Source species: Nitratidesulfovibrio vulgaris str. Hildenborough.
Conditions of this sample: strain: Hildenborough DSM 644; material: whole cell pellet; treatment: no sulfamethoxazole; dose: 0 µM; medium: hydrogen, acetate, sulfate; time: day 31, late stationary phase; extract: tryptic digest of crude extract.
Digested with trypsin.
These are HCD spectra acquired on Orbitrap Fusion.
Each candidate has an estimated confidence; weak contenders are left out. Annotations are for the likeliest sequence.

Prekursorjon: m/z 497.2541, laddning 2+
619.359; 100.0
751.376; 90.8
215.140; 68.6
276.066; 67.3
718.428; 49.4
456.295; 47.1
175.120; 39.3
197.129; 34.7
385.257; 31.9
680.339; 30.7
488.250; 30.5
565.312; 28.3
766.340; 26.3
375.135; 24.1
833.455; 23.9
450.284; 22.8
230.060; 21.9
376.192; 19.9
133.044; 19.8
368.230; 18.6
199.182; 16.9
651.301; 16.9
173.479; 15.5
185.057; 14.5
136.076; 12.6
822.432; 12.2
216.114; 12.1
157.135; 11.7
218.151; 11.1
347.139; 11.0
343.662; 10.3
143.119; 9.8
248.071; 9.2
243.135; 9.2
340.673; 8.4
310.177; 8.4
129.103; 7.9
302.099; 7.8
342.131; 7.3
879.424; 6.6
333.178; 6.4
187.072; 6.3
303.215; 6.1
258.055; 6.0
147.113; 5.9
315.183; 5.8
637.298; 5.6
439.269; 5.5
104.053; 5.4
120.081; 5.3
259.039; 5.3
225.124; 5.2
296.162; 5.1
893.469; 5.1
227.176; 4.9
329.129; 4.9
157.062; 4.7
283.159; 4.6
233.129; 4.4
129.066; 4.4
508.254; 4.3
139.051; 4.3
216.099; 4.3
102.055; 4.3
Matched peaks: y1+ +R = 175.120; y2+ +K = 303.215; y3+ +F = 450.284; y4+ +D = 565.312; y4++ = 283.159; y5+ +D = 680.339; y5++ = 340.673; y6+ +A = 751.376; y6++ = 376.192; b2+ +EI = 243.135; b2-H2O+ = 225.124; b3-H2O+ = 296.162; a1+ = 102.055; a2+ = 215.140; prec-H2O++ = 488.250; int. ADD = 302.099; imm F = 120.081
Ranked matches: {"EIADDFKR": "confident, 99%"}
Mods: none; Theoretical neutral mass: 992.4927 Da; Precursor error: +0.9 ppm; Matched intensity: 34%; Bond coverage: 6 of 7; Measured neutral mass: 992.494 Da; Stretches of unproven order: E1-I2
Likely also present: C[+57.0215]DVYAPIR [z=2] - b2+ = 276.066; b3+ = 375.135; y3+ = 385.257; y4+ = 456.295; y5+ = 619.359; y6+ = 718.428; y7+ = 833.455